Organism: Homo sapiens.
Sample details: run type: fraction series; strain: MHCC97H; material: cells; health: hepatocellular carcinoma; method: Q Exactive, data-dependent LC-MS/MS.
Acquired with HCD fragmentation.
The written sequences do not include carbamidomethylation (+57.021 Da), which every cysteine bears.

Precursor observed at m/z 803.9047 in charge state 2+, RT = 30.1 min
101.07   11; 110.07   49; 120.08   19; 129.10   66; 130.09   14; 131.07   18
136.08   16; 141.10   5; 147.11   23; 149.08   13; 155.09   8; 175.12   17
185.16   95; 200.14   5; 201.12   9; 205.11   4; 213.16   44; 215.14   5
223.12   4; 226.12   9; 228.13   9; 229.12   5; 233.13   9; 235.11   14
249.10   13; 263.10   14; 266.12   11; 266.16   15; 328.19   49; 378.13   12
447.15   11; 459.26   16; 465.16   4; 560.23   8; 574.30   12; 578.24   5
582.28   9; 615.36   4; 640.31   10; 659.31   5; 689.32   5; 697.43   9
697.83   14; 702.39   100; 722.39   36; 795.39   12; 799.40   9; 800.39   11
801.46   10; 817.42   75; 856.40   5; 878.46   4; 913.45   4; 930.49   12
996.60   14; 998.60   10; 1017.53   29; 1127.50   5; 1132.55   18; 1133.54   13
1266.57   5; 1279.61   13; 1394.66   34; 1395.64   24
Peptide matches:
  VIDFDSIN(deam)SRPSQK, probability 0.99
Precursor error: -3.1 ppm; Intensity explained: 65%; Species: Homo sapiens
Peak identities: 702.39 y6 | 185.16 a2 | 817.42 y7 | 129.10 y1-H2O | 328.19 b3 | 213.16 b2 | 1394.66 y12 | 1017.53 y9 | 147.11 y1 | 120.08 imm F | 1132.55 y10 | 459.26 y4 | 235.11 internal DF-CO | 263.10 internal DF | 130.09 y1-NH3 | 697.83 y12++ | 1279.61 y11 | 378.13 internal DFD | 930.49 y8 | 795.39 parent-NH3++ | 101.07 imm Q | 800.39 y7-NH3 | 640.31 y11++ | 201.12 internal SI | 799.40 y7-H2O | 659.31 b6-H2O | 229.12 internal ID | 689.32 y12-NH3++ | 615.36 y5 | 465.16 internal DFDS